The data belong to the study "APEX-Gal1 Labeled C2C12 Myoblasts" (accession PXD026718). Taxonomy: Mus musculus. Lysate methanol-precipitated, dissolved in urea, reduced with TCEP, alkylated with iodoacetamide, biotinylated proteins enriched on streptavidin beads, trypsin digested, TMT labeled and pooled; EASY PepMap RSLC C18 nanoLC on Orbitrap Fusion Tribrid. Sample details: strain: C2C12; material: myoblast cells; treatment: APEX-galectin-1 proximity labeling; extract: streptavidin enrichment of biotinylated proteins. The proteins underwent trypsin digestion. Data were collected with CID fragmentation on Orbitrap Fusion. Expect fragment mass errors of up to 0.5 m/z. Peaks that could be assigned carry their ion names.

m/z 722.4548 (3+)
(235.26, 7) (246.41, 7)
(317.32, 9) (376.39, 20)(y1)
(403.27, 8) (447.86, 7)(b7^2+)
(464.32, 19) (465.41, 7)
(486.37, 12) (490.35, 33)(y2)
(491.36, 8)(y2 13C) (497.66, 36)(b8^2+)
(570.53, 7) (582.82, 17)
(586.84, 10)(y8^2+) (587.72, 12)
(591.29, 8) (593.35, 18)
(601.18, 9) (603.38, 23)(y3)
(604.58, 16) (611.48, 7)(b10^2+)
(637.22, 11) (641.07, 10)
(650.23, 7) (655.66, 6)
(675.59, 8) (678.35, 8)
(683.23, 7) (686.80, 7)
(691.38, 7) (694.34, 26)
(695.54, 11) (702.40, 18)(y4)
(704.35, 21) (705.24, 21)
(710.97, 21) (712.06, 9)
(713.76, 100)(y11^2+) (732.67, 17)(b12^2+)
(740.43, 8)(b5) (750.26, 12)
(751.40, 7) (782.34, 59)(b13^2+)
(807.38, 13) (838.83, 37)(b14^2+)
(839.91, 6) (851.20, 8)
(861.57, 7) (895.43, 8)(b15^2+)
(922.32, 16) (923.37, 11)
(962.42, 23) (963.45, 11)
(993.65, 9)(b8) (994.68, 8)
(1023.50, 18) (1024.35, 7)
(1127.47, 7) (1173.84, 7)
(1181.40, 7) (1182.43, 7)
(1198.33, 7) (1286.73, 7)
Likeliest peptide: VAIVK(+229.16)PGVPMEIVLNK(+229.16) - confident
PTMs: a TMT 6/10/11-plex tag on K5 and a TMT 6/10/11-plex tag on K16; Stretches of unproven order: V1-K5, P6-G7, P9-M10, E11-I12